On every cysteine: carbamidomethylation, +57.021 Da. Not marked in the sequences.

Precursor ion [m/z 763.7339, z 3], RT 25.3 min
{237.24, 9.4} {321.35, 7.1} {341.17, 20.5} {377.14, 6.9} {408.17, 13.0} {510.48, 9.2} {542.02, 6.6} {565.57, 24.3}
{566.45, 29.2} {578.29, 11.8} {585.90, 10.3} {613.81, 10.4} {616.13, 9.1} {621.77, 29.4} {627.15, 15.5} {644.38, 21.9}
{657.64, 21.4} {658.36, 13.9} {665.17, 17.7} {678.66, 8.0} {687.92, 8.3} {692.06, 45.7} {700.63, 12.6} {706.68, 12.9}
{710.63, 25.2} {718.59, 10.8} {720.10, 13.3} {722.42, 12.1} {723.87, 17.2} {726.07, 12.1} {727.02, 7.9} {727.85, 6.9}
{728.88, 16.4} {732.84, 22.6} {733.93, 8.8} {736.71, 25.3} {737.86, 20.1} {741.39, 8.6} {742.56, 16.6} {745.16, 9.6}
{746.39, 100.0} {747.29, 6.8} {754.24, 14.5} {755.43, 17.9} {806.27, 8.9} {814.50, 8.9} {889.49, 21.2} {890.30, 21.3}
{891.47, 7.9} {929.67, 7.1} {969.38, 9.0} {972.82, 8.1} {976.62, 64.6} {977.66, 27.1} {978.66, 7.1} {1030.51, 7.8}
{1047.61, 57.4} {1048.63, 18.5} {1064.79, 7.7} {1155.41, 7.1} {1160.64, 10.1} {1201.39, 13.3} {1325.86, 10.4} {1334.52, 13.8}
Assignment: GGHRPAPPSGNTLASPM[+15.9949]QGTIVK
ID confidence: probable
Other candidates: nothing close
Mods: oxidation on M17; Elemental formula: C97H161N31O31S; Monoisotopic mass: 2288.1695 Da; Intensity explained: 33%; Cleavages seen: 7 of 22; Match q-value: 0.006; Taxon: Cutibacterium granulosum
Identified fragments:
{237.24, 9.4} [?] {321.35, 7.1} [?] {341.17, 20.5} [?] {377.14, 6.9} [?] {408.17, 13.0} [b4] {510.48, 9.2} [?] {542.02, 6.6} [?] {565.57, 24.3} [b12(2+)]
{566.45, 29.2} [?] {578.29, 11.8} [?] {585.90, 10.3} [?] {613.81, 10.4} [?] {616.13, 9.1} [?] {621.77, 29.4} [b13(2+)] {627.15, 15.5} [?] {644.38, 21.9} [?]
{657.64, 21.4} [b14(2+)] {658.36, 13.9} [?] {665.17, 17.7} [?] {678.66, 8.0} [?] {687.92, 8.3} [?] {692.06, 45.7} [b15-18(2+)] {700.63, 12.6} [?] {706.68, 12.9} [?]
{710.63, 25.2} [?] {718.59, 10.8} [?] {720.10, 13.3} [?] {722.42, 12.1} [?] {723.87, 17.2} [?] {726.07, 12.1} [y21(3+)] {727.02, 7.9} [?] {727.85, 6.9} [?]
{728.88, 16.4} [?] {732.84, 22.6} [?] {733.93, 8.8} [?] {736.71, 25.3} [?] {737.86, 20.1} [?] {741.39, 8.6} [?] {742.56, 16.6} [?] {745.16, 9.6} [y22(3+)]
{746.39, 100.0} [?] {747.29, 6.8} [?] {754.24, 14.5} [?] {755.43, 17.9} [?] {806.27, 8.9} [?] {814.50, 8.9} [?] {889.49, 21.2} [y8] {890.30, 21.3} [?]
{891.47, 7.9} [?] {929.67, 7.1} [?] {969.38, 9.0} [?] {972.82, 8.1} [?] {976.62, 64.6} [y9] {977.66, 27.1} [y9 isotope] {978.66, 7.1} [?] {1030.51, 7.8} [y10-17]
{1047.61, 57.4} [y10] {1048.63, 18.5} [y10 isotope] {1064.79, 7.7} [?] {1155.41, 7.1} [?] {1160.64, 10.1} [y11] {1201.39, 13.3} [?] {1325.86, 10.4} [?] {1334.52, 13.8} [?]

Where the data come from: Material from Cutibacterium granulosum DSM 20700 was analysed. Enzymatic digestion was performed using trypsin. Spectra were acquired by CID fragmentation; the instrument was Orbitrap Fusion Lumos. The fragment scans are low resolution (about ±0.5 m/z).